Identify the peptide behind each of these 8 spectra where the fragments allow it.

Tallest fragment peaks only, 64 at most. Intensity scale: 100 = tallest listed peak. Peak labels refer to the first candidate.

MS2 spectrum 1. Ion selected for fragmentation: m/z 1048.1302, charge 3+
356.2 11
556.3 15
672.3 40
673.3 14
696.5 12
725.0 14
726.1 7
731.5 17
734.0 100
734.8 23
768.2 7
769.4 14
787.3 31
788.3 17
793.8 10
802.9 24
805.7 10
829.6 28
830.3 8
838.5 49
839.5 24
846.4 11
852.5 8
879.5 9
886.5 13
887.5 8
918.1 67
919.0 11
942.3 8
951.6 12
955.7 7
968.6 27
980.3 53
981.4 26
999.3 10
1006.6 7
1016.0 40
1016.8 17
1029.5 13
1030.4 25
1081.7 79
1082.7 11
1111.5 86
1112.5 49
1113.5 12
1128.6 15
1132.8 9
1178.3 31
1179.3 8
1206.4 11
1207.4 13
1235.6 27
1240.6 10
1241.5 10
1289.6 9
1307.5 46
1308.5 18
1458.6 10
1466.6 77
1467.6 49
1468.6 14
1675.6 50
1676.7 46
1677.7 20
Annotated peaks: 556.3 y10²⁺ | 672.3 y6 | 673.3 y6 iso1 | 734.0 y13²⁺ | 769.4 y14²⁺ or y7-H2O | 787.3 y7 | 788.3 y7 iso1 | 793.8 b14-H2O²⁺ | 802.9 b14²⁺ | 838.5 b15²⁺ | 886.5 y8 | 887.5 y8 iso1 | 918.1 y17²⁺ | 942.3 b17-H2O²⁺ | 951.6 b17²⁺ | 968.6 y18²⁺ | 980.3 b8 | 981.4 b8 iso1 | 1016.0 b18²⁺ | 1081.7 y20²⁺ | 1111.5 y10 | 1112.5 y10 iso1 | 1128.6 b20²⁺ | 1178.3 b21²⁺ | 1206.4 b10 | 1235.6 b22²⁺ | 1240.6 y11 | 1241.5 y11 iso1 | 1289.6 b11-H2O | 1307.5 b11 | 1308.5 b11 iso1 | 1466.6 y13 | 1467.6 y13 iso1 | 1675.6 b15 | 1676.7 b15 iso1
First choice: RGYDEEETPETPEAAPEEPQVDPEEAAR picked at isotope +1, probability 90%
Formula: C131H197N35O55

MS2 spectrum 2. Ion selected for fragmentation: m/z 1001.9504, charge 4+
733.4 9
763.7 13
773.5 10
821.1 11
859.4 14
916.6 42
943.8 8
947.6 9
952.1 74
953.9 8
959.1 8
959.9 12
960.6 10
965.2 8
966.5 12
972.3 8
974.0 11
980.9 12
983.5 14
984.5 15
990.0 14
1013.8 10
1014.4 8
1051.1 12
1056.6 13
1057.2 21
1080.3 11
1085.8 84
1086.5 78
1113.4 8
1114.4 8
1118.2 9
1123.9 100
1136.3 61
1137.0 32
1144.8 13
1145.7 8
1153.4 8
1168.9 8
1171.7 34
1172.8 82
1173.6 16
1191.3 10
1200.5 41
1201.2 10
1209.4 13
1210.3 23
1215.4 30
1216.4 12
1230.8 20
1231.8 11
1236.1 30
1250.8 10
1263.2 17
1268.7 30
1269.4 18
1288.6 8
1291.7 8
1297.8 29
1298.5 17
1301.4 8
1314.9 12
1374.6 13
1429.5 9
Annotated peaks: 980.9 b17²⁺ | 1123.9 y28³⁺ | 1172.8 b20²⁺ or y29³⁺ | 1230.8 b21²⁺ or y20²⁺ | 1288.6 y21²⁺ | 1374.6 y23²⁺ | 1429.5 b12
First choice: ISC[+57.0215]QFLSEYEGDDGDEN[+0.9840]EVRDKFEIEQFSVYQK, probability 35%; alternatively ISC[+57.0215]QFLSEYEGDDGDENEVRDKFEIEQ[+0.9840]FSVYQK, probability 15%; alternatively ISC[+57.0215]QFLSEYEGDDGDENEVRDKFEIEQFSVYQ[+0.9840]K, probability 10%; alternatively ISC[+57.0215]QFLSEYEGDDGDENEVRDKFEIEQFSVYQK picked at isotope +1, probability 10%; alternatively something else, probability 30%

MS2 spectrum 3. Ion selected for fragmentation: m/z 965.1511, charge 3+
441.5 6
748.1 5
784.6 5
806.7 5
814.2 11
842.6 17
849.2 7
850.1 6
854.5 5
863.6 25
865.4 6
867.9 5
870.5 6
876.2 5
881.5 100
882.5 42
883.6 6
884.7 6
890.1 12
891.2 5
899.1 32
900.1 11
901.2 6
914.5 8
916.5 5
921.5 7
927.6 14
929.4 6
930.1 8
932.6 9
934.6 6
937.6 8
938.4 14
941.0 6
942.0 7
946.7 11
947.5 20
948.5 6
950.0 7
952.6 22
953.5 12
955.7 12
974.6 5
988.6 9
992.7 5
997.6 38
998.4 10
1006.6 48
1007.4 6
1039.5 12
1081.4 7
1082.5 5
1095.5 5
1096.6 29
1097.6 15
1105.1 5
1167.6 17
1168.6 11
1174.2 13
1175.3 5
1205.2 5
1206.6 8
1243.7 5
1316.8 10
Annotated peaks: 441.5 y8²⁺ | 748.1 y15²⁺ | 784.6 y7 | 814.2 b15²⁺ | 881.5 y8 | 882.5 y8 iso1 | 890.1 b17-H2O²⁺ | 899.1 b17²⁺ | 927.6 b18²⁺ | 934.6 y9-H2O | 952.6 y9 | 953.5 y9 iso1 | 997.6 b20-H2O²⁺ | 1006.6 b20²⁺ | 1039.5 y10 | 1096.6 y11 | 1097.6 y11 iso1 | 1167.6 y12 | 1174.2 y23²⁺ | 1316.8 y26²⁺
First choice: IM[+15.9949]GDLPESDHGETLDVAGSAPPIISQVK picked at isotope +1, probability 90%
Formula: C124H202N32O45S

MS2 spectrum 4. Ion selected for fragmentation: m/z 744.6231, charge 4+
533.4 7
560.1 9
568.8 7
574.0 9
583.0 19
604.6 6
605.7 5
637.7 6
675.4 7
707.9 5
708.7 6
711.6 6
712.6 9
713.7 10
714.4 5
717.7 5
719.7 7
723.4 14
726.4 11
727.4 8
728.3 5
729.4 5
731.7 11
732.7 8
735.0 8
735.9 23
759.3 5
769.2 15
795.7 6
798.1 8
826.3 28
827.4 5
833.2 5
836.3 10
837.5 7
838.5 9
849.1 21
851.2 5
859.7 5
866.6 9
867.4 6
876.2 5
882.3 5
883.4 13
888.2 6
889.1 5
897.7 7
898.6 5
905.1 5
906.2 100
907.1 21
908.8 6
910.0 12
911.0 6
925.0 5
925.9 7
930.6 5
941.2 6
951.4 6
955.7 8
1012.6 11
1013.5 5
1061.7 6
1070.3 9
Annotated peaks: 583.0 b11²⁺ | 712.6 y12²⁺ | 723.4 b7 | 769.2 y13²⁺ | 836.3 b8 | 849.1 y14²⁺ | 906.2 y15²⁺ | 910.0 b17-H2O²⁺ | 951.4 b9 | 955.7 y16²⁺ | 1012.6 y17²⁺ | 1070.3 y18²⁺
First choice: SVLHNDGLDNVNC[+57.0215]LIDGEKYLVMIDK picked at isotope +1, probability 90%
Formula: C128H208N34O43S2

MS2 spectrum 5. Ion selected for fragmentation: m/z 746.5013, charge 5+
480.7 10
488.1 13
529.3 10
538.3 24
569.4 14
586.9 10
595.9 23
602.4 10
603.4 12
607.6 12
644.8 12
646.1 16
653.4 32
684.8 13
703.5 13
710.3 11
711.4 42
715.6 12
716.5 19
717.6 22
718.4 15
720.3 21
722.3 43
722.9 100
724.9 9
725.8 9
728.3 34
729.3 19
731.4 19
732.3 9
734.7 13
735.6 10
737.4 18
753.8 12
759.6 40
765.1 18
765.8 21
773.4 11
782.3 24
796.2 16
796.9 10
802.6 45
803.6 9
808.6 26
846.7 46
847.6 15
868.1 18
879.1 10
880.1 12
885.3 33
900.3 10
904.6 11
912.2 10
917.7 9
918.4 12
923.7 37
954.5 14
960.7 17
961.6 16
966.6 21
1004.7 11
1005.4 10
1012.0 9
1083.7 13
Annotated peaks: 846.7 y8 | 847.6 y8 iso1
First choice: SDDAQSDDEDNEEIC[+57.0215]VDETDDMHTDVSSANQLK picked at isotope +1, probability 40%; alternatively something else, probability 60%

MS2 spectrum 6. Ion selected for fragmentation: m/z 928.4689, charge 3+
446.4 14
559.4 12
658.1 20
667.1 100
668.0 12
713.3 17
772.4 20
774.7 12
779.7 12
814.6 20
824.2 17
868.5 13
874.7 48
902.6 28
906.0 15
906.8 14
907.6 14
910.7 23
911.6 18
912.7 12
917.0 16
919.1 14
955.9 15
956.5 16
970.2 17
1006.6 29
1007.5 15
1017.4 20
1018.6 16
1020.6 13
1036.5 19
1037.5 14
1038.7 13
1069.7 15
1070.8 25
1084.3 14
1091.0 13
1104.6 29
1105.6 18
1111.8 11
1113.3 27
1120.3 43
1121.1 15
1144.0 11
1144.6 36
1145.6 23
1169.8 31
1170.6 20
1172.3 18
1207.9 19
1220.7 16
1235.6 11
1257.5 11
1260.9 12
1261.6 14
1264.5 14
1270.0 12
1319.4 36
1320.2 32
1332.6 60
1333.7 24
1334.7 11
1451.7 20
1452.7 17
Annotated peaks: 559.4 y5 | 667.1 y12²⁺ | 772.4 b7 | 824.2 y15²⁺ | 874.7 y16²⁺ | 902.6 y8 | 955.9 y17²⁺ | 1006.6 y18²⁺ | 1017.4 y9 | 1018.6 y9 iso1 | 1036.5 b9 | 1037.5 b9 iso1 | 1070.8 y19²⁺ | 1104.6 y10 | 1105.6 y10 iso1 | 1113.3 b20²⁺ | 1120.3 y20²⁺ | 1169.8 b21²⁺ | 1235.6 y11 | 1270.0 b23²⁺ | 1319.4 b24²⁺ | 1332.6 y12 | 1333.7 y12 iso1 | 1451.7 b13 | 1452.7 b13 iso1
First choice: FINGIVQTYTADQPMSDDEVLTVVK, probability 99%
Formula: C123H195N29O42S
Precursor mass error: +4.1 ppm
Peptide ends: one end was not made by the enzyme

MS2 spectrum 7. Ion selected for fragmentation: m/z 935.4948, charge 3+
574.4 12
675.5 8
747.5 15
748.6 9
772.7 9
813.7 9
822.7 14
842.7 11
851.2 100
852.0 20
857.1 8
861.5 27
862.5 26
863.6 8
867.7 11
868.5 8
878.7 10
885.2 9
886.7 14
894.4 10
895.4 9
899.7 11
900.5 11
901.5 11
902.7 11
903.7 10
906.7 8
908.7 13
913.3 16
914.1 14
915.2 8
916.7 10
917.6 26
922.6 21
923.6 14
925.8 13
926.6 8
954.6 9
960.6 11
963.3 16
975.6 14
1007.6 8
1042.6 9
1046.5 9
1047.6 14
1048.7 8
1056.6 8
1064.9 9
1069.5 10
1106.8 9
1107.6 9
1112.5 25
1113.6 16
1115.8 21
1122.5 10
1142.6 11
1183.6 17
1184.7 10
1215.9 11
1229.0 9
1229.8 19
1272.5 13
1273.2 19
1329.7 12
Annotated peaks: 574.4 y6 | 675.5 y7 | 822.7 b15²⁺ | 861.5 y8 | 922.6 b17²⁺ | 960.6 y9 | 1047.6 y10 | 1048.7 y10 iso1 | 1115.8 b20²⁺ or b10
First choice: ITISSSFHLEENADVLSVWTGGISLK picked at isotope +1, probability 90%
Formula: C126H199N31O41

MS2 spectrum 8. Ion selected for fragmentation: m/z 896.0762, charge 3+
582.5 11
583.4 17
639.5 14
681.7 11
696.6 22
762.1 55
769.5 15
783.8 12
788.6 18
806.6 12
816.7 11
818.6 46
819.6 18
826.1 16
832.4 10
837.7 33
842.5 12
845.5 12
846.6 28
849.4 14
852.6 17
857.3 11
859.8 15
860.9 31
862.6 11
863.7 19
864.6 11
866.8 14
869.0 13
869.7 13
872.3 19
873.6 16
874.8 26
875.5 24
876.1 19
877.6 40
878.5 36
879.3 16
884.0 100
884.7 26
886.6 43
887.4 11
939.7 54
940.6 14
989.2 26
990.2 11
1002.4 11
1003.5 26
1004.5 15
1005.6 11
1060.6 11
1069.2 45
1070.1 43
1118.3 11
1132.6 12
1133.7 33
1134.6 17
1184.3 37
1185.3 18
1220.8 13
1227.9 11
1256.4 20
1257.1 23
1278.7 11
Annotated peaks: 582.5 y10²⁺ or b11²⁺ | 583.4 y5 | 696.6 y12²⁺ | 762.1 y13²⁺ or b14²⁺ | 818.6 y14²⁺ | 849.4 y7 | 939.7 y16²⁺ | 989.2 y17²⁺ | 1069.2 y18²⁺ | 1133.7 y19²⁺ | 1184.3 y20²⁺ | 1227.9 y21²⁺ | 1256.4 y22²⁺ or b23²⁺
First choice: SSGSTEC[+57.0215]VELLMNNGC[+57.0215]PEHPTLPR picked at isotope +1, probability 85%; alternatively SSGSTEC[+57.0215]VELLMNN[+0.9840]GC[+57.0215]PEHPTLPR, probability 10%
A deamidated peptide is hard to tell from a heavier isotope of the unmodified one.
Formula: C109H177N33O40S3

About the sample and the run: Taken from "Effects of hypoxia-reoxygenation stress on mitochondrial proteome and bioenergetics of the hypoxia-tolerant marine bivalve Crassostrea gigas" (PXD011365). Derived from Magallana gigas. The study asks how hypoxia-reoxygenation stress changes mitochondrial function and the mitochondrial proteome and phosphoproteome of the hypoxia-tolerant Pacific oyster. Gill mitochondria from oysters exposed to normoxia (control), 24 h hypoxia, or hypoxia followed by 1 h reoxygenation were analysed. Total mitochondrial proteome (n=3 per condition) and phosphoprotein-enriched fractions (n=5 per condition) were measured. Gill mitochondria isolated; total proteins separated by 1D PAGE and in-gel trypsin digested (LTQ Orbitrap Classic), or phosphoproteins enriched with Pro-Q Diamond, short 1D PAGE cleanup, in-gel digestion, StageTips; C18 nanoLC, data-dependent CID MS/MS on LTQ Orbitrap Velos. Protease for the digest: trypsin. MS2 resolution: low (0.5 m/z tolerance).